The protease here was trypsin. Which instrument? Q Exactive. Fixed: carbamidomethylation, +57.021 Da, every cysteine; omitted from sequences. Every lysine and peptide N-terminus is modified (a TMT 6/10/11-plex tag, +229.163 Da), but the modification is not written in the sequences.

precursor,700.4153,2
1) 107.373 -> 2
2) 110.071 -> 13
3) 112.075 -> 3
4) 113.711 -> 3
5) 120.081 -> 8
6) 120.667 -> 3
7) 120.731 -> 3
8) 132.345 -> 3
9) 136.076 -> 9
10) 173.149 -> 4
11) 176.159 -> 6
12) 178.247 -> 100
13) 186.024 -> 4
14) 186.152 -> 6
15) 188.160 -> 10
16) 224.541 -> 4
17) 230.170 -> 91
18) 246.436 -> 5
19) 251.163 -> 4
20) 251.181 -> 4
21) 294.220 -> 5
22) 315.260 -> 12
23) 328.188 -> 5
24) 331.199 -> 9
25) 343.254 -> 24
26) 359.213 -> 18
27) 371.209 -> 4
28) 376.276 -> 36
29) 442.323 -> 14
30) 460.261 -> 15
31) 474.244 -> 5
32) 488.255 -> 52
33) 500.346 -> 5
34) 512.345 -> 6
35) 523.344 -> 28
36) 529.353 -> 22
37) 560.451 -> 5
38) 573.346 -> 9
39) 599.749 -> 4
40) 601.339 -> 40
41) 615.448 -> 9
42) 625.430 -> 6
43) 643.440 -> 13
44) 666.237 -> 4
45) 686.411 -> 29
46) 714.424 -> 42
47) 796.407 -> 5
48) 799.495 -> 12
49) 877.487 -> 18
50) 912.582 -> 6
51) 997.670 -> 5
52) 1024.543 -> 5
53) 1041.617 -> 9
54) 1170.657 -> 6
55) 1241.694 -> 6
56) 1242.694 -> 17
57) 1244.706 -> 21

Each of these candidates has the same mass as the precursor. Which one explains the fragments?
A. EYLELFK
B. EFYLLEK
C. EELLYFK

C.

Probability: 99%
Peak identities: 120.081 (imm F); 136.076 (imm Y); 230.170 (whole tag); 359.213 (b1); 376.276 (y1); 460.261 (a2); 488.255 (b2); 523.344 (y2); 573.346 (a3); 601.339 (b3); 686.411 (y3); 714.424 (b4); 799.495 (y4); 877.487 (b5); 912.582 (y5); 1041.617 (y6)